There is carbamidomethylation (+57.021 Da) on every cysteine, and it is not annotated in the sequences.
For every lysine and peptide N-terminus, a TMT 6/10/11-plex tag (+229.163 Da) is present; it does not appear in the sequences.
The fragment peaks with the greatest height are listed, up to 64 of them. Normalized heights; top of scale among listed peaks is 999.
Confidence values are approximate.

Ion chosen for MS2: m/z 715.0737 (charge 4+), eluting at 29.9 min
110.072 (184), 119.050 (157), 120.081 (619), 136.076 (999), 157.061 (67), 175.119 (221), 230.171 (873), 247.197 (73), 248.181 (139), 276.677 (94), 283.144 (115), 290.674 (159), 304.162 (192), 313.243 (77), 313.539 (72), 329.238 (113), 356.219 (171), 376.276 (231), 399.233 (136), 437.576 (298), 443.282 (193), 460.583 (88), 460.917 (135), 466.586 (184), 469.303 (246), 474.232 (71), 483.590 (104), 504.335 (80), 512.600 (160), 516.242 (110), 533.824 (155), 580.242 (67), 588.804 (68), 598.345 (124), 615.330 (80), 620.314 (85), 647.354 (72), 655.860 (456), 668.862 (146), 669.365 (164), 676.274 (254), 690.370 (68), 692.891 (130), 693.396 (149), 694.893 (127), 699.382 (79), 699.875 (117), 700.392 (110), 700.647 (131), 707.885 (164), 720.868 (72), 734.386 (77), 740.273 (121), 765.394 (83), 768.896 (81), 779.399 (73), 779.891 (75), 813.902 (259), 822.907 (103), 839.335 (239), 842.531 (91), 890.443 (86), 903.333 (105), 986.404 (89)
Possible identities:
* VNHKEEDSCSYFYCM(ox)EER (confidence 0.99)
Chemical formula: C115[13C]8H183N29[15N]2O41S3; Precursor mass error: +3.4 ppm; Matched intensity: 65%; Bond coverage: 15 of 17; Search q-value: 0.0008; Protein: Murinoglobulin-1 (Mug1, P28665); Location: 413-430; Neutral mass: 2856.266 Da
Matched peaks:
110.072 184 Imm-H
119.050 157 ?
120.081 619 Imm-F
136.076 999 Imm-Y
157.061 67 ?
175.119 221 y1
230.171 873 cleaved tag
247.197 73 ?
248.181 139 ?
276.677 94 ?
283.144 115 ?
290.674 159 b3^2
304.162 192 y2
313.243 77 ?
313.539 72 ?
329.238 113 b1
356.219 171 b5^3
376.276 231 ?
399.233 136 b6^3
437.576 298 b7^3
443.282 193 b2
460.583 88 ?
460.917 135 ?
466.586 184 b8^3
469.303 246 b4^2
474.232 71 ?
483.590 104 ?
504.335 80 ?
512.600 160 ?
516.242 110 y4-CH4SO
533.824 155 b5^2
580.242 67 y4
588.804 68 ?
598.345 124 b6^2
615.330 80 ?
620.314 85 ?
647.354 72 ?
655.860 456 b7^2
668.862 146 ?
669.365 164 ?
676.274 254 y5-CH4SO
690.370 68 b8-H2O^2
692.891 130 ?
693.396 149 ?
694.893 127 ?
699.382 79 b8^2
699.875 117 ?
700.392 110 ?
700.647 131 ?
707.885 164 ?
720.868 72 ?
734.386 77 ?
740.273 121 y5
765.394 83 ?
768.896 81 ?
779.399 73 b9^2
779.891 75 ?
813.902 259 b10-H2O^2
822.907 103 b10^2
839.335 239 y6-CH4SO
842.531 91 ?
890.443 86 ?
903.333 105 y6
986.404 89 y7-CH4SO

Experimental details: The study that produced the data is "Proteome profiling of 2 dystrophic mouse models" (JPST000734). Sample organism: Mus musculus. Conditions of this sample: strain: C57BL/6 background; material: tibialis anterior muscle; health: mixed: healthy and Duchenne muscular dystrophy models; time: 16 weeks of age; multiplexed genotypes: wild type, mdx, mdx52 (3 mice each); fraction: IEF fraction 56. Proteins were cut into peptides with trypsin. Fragment spectra were generated by HCD and measured on Q Exactive.